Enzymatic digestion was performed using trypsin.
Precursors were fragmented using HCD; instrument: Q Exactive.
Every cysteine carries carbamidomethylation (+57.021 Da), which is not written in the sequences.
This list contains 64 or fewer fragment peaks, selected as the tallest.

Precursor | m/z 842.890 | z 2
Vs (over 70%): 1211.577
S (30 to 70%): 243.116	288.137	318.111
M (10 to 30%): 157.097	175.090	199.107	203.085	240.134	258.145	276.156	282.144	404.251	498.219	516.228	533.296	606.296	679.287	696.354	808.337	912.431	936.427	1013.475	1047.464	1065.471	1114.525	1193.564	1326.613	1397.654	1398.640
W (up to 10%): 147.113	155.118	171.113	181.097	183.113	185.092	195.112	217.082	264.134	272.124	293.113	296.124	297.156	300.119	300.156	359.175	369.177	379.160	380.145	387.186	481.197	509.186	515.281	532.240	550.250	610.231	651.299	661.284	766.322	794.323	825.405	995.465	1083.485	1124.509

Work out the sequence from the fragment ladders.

For the precursor at m/z 842.890 in charge state 2+, the neutral mass is 1683.765 Da.

The y-ion series, read from the C-terminus, with a start of 19.018 (water plus a proton):
y1 147.113: +128.095 = K
y2 276.156: +129.043 = E
y3 404.251: +128.095 = K
y4 533.296: +129.045 = E
y5 696.354: +163.058 = Y
y6 825.405: +129.051 = E
y7 912.431: +87.026 = S
y8 1013.475: +101.044 = T
y9 1114.525: +101.050 = T
y10 1211.577: +97.052 = P
y11 1326.613: +115.036 = D
y12 1397.654: +71.041 = A
From the final y ion to the full peptide (MH+): 287.12 = a gap that could be T + W

Stepping through the b ions from the N-terminus, beginning from a proton (1.007):
b 157.097: +156.090 = a gap that could be R, or G + V
b 288.137: +131.040 = M
b 359.175: +71.038 = A

Reading, N- to C-terminus: <156.090>MADPTTSEYEKEK (unresolved stretches are given as masses).

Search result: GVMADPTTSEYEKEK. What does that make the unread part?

156.090 = GV (calculated 156.090)
The peptide's calculated mass is 1683.766 Da.

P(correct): 0.99
Annotation:
- 147.113: y1
- 157.097: b2
- 171.113: internal PT-CO
- 175.090: internal MA-CO
- 181.097: internal PT-H2O
- 199.107: internal PT
- 203.085: internal MA
- 217.082: internal SE
- 258.145: y2-H2O
- 276.156: y2
- 282.144: internal PTT-H2O
- 288.137: b3
- 293.113: internal EY
- 300.156: internal PTT
- 318.111: internal MAD
- 359.175: b4
- 369.177: internal EKE-H2O
- 380.145: internal SEY
- 387.186: internal EKE
- 404.251: y3
- 509.186: internal SEYE
- 515.281: y4-H2O
- 516.228: internal PTTSE
- 533.296: y4
- 550.250: internal EYEK
- 606.296: y10^2
- 696.354: y5
- 825.405: y6
- 912.431: y7
- 995.465: y8-H2O
- 1013.475: y8
- 1114.525: y9
- 1193.564: y10-H2O
- 1211.577: y10
- 1326.613: y11
- 1397.654: y12